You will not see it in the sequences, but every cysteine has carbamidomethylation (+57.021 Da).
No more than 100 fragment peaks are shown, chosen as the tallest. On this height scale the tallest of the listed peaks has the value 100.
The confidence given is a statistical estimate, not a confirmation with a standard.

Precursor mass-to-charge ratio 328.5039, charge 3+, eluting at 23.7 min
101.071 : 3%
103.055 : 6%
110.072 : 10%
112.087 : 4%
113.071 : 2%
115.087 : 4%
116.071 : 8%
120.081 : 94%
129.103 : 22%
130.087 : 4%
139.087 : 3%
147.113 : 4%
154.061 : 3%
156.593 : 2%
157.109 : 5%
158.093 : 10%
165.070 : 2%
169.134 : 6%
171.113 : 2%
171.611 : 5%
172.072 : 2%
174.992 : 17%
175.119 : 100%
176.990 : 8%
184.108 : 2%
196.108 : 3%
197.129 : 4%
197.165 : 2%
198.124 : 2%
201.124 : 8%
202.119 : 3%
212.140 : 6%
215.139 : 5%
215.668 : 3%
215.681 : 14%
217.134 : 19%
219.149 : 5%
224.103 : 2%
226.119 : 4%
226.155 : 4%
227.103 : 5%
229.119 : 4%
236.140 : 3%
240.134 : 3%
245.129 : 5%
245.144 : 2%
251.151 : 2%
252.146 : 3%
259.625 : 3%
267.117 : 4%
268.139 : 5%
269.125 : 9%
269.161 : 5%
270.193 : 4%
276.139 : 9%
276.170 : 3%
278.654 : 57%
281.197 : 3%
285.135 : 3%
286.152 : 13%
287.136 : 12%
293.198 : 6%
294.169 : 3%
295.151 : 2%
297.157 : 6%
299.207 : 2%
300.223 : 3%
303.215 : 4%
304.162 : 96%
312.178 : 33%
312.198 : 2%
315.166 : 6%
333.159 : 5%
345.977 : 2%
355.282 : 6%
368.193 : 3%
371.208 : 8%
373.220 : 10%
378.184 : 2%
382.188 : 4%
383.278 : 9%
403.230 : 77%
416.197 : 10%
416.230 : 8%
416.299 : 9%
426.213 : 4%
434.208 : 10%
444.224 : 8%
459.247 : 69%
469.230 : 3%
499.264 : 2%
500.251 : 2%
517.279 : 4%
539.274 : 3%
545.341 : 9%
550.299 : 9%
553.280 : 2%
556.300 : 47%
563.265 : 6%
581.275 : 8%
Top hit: M[+15.9949]KGTFVER (very high)
Modifications: oxidation on M1 | Formula: C42H70N12O13S | Calculated monoisotopic mass: 982.4906 Da | Mass error: -0.7 ppm | Matched intensity: 47% | Measured neutral mass: 982.490 Da
Peak assignments: Imm-R-NH3 = 112.087 | Imm-F = 120.081 | y1-H2O+ = 157.109 | y1-NH3+ = 158.093 | y1+ = 175.119 | internal-VE-CO = 201.124 | y3++ = 202.119 | b2-CH4SO+ = 212.140 | internal-VE = 229.119 | b3-CH4SO+ = 269.161 | b2+ = 276.139 | y2-H2O+ = 286.152 | y2-NH3+ = 287.136 | y2+ = 304.162 | b3+ = 333.159 | y3+ = 403.230 | b4-H2O+ = 416.197 | b4+ = 434.208 | b5-CH4SO+ = 517.279 | y4+ = 550.299 | a5+ = 553.280 | b5-H2O+ = 563.265 | b5+ = 581.275

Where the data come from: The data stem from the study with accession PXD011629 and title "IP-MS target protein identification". Recorded for this sample: material: SDS-PAGE gel band of immunoprecipitate; treatment: immunoprecipitation with monoclonal antibody; extract: antibody pull-down, in-gel digest. Proteins were cut into peptides with trypsin. Fragmentation type: HCD.